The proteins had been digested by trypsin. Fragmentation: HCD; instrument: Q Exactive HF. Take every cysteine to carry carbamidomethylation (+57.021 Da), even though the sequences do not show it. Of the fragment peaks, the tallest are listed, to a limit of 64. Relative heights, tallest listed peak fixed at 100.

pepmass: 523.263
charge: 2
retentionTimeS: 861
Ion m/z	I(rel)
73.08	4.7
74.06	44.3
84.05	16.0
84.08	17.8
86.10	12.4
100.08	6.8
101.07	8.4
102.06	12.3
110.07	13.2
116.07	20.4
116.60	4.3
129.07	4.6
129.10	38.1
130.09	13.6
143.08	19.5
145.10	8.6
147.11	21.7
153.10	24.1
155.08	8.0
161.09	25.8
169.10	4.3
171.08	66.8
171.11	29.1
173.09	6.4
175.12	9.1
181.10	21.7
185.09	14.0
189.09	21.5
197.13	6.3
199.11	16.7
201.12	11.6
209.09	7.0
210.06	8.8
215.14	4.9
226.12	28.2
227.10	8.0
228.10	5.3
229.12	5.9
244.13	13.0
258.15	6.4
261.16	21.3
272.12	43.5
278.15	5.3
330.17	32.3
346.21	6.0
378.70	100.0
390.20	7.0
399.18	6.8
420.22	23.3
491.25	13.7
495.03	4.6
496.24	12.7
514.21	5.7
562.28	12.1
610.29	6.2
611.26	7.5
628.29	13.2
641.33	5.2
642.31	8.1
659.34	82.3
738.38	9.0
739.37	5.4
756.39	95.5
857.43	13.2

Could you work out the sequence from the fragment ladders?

The precursor at m/z 523.263 with charge 2+ has a neutral mass of 1044.511 Da.

y-ion ladder, read starting at the C-terminus, from H2O plus a proton (19.018):
y1 147.11: +128.09 = K
y2 261.16: +114.05 = N
y3 390.20: +129.04 = E
y4 491.25: +101.05 = T
y5 562.28: +71.03 = A
y6 659.34: +97.06 = P
y7 756.39: +97.05 = P
y8 857.43: +101.04 = T
Going from the last y ion to the whole peptide (MH+): 188.09 = a gap consistent with S + T

Combined: [gap 188.09]TPPATENK. These steps give only the mass of each gap.

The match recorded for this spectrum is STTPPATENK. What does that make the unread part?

- ST: calculated 188.080, observed 188.09
Whole peptide: calculated 1044.509 Da, measured 1044.511.

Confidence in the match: 99%
Fragment ions: [(147.11, "y1"), (261.16, "y2"), (390.20, "y3"), (491.25, "y4"), (562.28, "y5"), (659.34, "y6"), (330.17, "y6^2"), (756.39, "y7"), (378.70, "y7^2"), (857.43, "y8"), (189.09, "b2"), (129.10, "y1-H2O"), (130.09, "y1-NH3"), (244.13, "y2-NH3"), (641.33, "y6-H2O"), (642.31, "y6-NH3"), (738.38, "y7-H2O"), (739.37, "y7-NH3"), (420.22, "y8-H2O^2"), (171.08, "b2-H2O"), (272.12, "b3-H2O"), (161.09, "a2"), (145.10, "int(AT-CO)"), (155.08, "int(AT-H2O)"), (169.10, "int(PA)"), (171.11, "int(TP-CO)"), (173.09, "int(AT)"), (181.10, "int(TP-H2O)"), (199.11, "int(TP)"), (399.18, "int(PATE)"), (496.24, "int(PPATE)"), (74.06, "T immonium"), (84.05, "E-H2O immonium"), (84.08, "K-NH3 immonium"), (102.06, "E immonium")]